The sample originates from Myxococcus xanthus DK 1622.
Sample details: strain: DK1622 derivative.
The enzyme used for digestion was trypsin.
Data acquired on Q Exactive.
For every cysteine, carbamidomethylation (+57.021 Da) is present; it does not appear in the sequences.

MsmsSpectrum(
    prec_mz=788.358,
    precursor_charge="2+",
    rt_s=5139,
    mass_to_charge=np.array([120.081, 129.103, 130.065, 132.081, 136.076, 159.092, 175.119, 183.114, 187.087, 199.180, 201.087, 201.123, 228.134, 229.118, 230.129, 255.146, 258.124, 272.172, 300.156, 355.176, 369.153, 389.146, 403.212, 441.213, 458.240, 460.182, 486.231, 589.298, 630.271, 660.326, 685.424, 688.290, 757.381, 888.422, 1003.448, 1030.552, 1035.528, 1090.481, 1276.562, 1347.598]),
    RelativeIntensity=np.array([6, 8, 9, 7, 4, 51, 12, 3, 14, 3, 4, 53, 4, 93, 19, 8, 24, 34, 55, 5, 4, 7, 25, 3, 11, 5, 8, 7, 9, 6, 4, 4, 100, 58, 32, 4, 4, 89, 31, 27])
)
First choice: VEAWSDMPAWMPR [99%]
Elemental formula: C71H102N18O19S2
Share of listed intensity explained: 91%
Protein: NAD dependent epimerase/dehydratase family (MXAN_0533, Q1DEX1)
Organism: Myxococcus xanthus
Measured neutral mass: 1574.701 Da
Marked peaks:
m/z 159.092: immonium W
m/z 175.119: y1+
m/z 201.087: EA internal
m/z 201.123: a2+
m/z 229.118: b2+
m/z 230.129: AW-CO internal
m/z 255.146: y2-NH3+
m/z 258.124: AW internal
m/z 272.172: y2+
m/z 300.156: b3+
m/z 355.176: PAW internal
m/z 389.146: WSD internal
m/z 403.212: y3+
m/z 458.240: a4+
m/z 460.182: AWSD internal
m/z 486.231: b4+
m/z 589.298: y4+
m/z 630.271: y10-NH3++
m/z 660.326: y5+
m/z 688.290: b6+
m/z 757.381: y6+
m/z 888.422: y7+
m/z 1003.448: y8+
m/z 1090.481: y9+
m/z 1276.562: y10+
m/z 1347.598: y11+